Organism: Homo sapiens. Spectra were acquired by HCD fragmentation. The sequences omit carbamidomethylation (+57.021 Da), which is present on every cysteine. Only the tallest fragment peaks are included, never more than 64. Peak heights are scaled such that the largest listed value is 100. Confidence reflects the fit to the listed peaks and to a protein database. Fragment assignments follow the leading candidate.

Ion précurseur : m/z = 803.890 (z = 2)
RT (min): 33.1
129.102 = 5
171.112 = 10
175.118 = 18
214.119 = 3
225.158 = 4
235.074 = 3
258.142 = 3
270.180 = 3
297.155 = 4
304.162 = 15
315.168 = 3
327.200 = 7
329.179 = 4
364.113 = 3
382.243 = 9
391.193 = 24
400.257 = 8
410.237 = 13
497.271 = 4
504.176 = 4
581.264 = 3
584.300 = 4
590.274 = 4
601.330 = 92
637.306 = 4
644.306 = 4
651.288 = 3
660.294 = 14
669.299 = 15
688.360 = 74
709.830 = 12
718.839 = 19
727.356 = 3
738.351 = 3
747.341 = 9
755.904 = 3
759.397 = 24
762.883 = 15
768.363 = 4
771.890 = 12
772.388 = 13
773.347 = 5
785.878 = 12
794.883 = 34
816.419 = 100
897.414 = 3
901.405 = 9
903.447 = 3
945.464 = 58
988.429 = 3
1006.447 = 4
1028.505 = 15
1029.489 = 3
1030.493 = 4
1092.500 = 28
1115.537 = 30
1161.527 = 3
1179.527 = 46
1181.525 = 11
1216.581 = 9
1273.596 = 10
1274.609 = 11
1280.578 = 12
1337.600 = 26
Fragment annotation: y1+ = 175.118, y2+ = 304.162, y3+ = 391.193, y5+ = 601.330, y6+ = 688.360, y7+ = 759.397, y8+ = 816.419, y9+ = 945.464, y10+ = 1092.500, y11+ = 1179.527, y11++ = 590.274, y12+ = 1280.578, y13+ = 1337.600, y13++ = 669.299, y14++ = 718.839, y15++ = 747.341, b2+ = 171.112, b3+ = 270.180, b4+ = 327.200, b11+ = 1006.447, b13+ = 1216.581, y5-NH3+ = 584.300, y10-CH4SO+ = 1028.505, y11-CH4SO+ = 1115.537, y11-H2O+ = 1161.527, y11-H2O++ = 581.264, y13-CH4SO+ = 1273.596, y13-CH4SO++ = 637.306, y13-H2O++ = 660.294, y14-H2O++ = 709.830, y15-H2O++ = 738.351, b5-H2O+ = 410.237, b6-H2O+ = 497.271, b7-H2O+ = 644.306, b8-CH4SO+ = 727.356, b8-H2O+ = 773.347, b10-H2O+ = 901.405, b11-H2O+ = 988.429, precursor-CH4SO++ = 771.890, precursor-H2O++ = 794.883, internal GVG = 214.119, internal SM[Oxidation] = 235.074, internal VGT = 258.142, internal GVGT = 315.168, precursor-CH4SO++ 13C = 772.388, y13-CH4SO+ 13C = 1274.609
ID: LGVGTSM[Oxidation]EGASPLSER (confident)
Formula: C65H111N19O26S | Calculated mass: 1605.7668 Da | Cleavages seen: 14 of 15 | Organism: Homo sapiens | Neutral mass: 1605.765 Da | Stretches of unproven order: P12-L13